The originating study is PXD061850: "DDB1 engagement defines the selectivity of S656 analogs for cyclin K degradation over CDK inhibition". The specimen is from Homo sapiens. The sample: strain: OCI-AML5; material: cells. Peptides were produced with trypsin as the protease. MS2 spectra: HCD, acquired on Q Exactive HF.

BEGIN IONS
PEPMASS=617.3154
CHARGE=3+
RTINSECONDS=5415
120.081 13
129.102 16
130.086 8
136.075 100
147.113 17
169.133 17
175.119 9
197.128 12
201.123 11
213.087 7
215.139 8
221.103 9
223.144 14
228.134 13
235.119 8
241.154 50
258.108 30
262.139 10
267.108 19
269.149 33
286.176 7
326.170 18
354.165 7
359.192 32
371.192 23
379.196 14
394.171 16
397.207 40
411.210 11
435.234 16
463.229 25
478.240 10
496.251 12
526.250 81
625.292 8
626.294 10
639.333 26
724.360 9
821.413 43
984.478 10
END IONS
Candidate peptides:
1. [+26.0157]-ELQELVQYPVEHPDK 0.90
Monoisotopic mass: 1848.9258 Da | Bonds covered: 12 of 14 | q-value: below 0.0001 | Residues the ladder does not order: E1-L2, V6-Q7
Fragment ions: y1-18 129.102; y1-17 130.086; immonium Y 136.075; y1 147.113; int. PV-28 169.133; int. PV 197.128; int. PD 213.087; int. VQ 228.134; int. HP 235.119; a2 241.154; int. QE 258.108; y2 262.139; int. EH 267.108; b2 269.149; int. PVE 326.170; y3 359.192; int. LQE 371.192; b3-18 379.196; b3 397.207; y7^2 411.210; int. PVEH 463.229; y4-18 478.240; y4 496.251; b4 526.250; y5 625.292; b5 639.333; y6 724.360; y7 821.413; y8 984.478